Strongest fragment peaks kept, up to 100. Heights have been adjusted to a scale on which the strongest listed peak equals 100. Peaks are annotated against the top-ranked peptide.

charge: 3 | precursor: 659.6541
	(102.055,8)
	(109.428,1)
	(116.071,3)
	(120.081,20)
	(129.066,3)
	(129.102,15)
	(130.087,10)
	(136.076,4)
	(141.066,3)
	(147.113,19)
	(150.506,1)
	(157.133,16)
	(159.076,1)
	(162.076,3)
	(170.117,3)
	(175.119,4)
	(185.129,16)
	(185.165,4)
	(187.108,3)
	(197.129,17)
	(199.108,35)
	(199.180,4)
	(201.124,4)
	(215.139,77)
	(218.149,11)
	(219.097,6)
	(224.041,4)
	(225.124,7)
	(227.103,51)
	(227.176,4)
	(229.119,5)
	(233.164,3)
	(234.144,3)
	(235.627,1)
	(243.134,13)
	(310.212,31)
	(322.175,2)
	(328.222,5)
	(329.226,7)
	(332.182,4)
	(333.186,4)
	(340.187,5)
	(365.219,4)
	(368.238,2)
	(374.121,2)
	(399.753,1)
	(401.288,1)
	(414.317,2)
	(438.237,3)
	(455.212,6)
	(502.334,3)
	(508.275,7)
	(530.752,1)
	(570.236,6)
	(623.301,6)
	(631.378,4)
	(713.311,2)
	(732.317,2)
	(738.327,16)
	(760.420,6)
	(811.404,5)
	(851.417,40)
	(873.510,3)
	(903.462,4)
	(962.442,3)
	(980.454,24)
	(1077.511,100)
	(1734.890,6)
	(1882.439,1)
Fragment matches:
immonium E	102.055
y1	175.119
a2	185.165
y3	401.288
y4	502.334
y5	631.378
b7	732.317
y6	760.420
y7	873.510
Putative IDs:
- VLEM(ox)DGANEELEETILR 90%
Formula: C82H137N21O33S | Monoisotopic mass: 1975.9408 Da | Cleavages seen: 7 of 16 | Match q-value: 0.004 | Protein match: TPR repeat-containing protein YpiA (ypiA, P54389) | Position in protein: 400-416 | Order taken from the database: V1-A7, N8-E10

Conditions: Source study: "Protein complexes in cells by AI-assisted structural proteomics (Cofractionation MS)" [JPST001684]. Species of origin: Bacillus subtilis subsp. subtilis str. 168. Proteolysis was carried out with trypsin. The instrument used was Q Exactive.